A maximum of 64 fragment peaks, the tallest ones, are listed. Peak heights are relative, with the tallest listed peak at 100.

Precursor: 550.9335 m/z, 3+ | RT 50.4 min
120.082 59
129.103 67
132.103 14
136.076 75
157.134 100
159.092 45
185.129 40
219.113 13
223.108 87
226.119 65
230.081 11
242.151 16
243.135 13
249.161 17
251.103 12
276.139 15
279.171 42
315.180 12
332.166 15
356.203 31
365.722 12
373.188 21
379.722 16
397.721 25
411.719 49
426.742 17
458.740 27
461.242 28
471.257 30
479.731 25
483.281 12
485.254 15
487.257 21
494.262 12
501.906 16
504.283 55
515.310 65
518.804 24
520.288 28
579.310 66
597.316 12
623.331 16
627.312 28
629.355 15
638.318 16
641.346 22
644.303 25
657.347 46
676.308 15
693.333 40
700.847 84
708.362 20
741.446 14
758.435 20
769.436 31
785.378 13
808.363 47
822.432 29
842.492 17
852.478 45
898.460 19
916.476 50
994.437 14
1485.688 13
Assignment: SYIRHWDQNERF
Assignment confidence: 0.99
PTMs: none
Precursor error: +5.3 ppm
Matched intensity: 35%
Bonds covered: 8 of 11
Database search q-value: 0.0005
Protein match: Amino acid transporter heavy chain SLC3A2 (SLC3A2, P08195)
Protein positions: 552-563
Taxon: Homo sapiens
Precursor neutral mass: 1649.779 Da
Order not shown by the fragments: S1-Y2, Q8-N9, E10-R11
Peak identities:
120.082 59 imm. F
129.103 67 unknown
132.103 14 unknown
136.076 75 imm. Y
157.134 100 unknown
159.092 45 imm. W
185.129 40 unknown
219.113 13 unknown
223.108 87 a2
226.119 65 y3 2+
230.081 11 unknown
242.151 16 unknown
243.135 13 unknown
249.161 17 unknown
251.103 12 b2
276.139 15 unknown
279.171 42 unknown
315.180 12 unknown
332.166 15 unknown
356.203 31 unknown
365.722 12 unknown
373.188 21 unknown
379.722 16 unknown
397.721 25 unknown
411.719 49 unknown
426.742 17 unknown
458.740 27 unknown
461.242 28 unknown
471.257 30 unknown
479.731 25 b7 2+
483.281 12 unknown
485.254 15 unknown
487.257 21 unknown
494.262 12 unknown
501.906 16 unknown
504.283 55 unknown
515.310 65 unknown
518.804 24 unknown
520.288 28 b4
579.310 66 unknown
597.316 12 unknown
623.331 16 unknown
627.312 28 unknown
629.355 15 a5
638.318 16 unknown
641.346 22 unknown
644.303 25 y9 2+
657.347 46 b5
676.308 15 y5-NH3
693.333 40 y5
700.847 84 y10 2+
708.362 20 unknown
741.446 14 unknown
758.435 20 unknown
769.436 31 unknown
785.378 13 unknown
808.363 47 y6
822.432 29 unknown
842.492 17 unknown
852.478 45 unknown
898.460 19 unknown
916.476 50 unknown
994.437 14 y7
1485.688 13 b11
Likely co-fragmented peptide: ALM(ox)KHPQFL, charge 2, m/z 550.80; its peaks: 132.103 [y1], 185.129 [b2], 279.171 [y2], 332.166 [b3], 504.283 [y4], 597.316 [b5], 641.346 [y5], 769.436 [y6], 822.432 [b7], 916.476 [y7]

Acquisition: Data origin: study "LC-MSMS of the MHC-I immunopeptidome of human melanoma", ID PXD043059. Sample source (organism): Homo sapiens. Sample details: extract: MHC class I immunoprecipitated peptides. The peptides under study were measured in the absence of a protease digestion step. The measurements were made on orbitrap.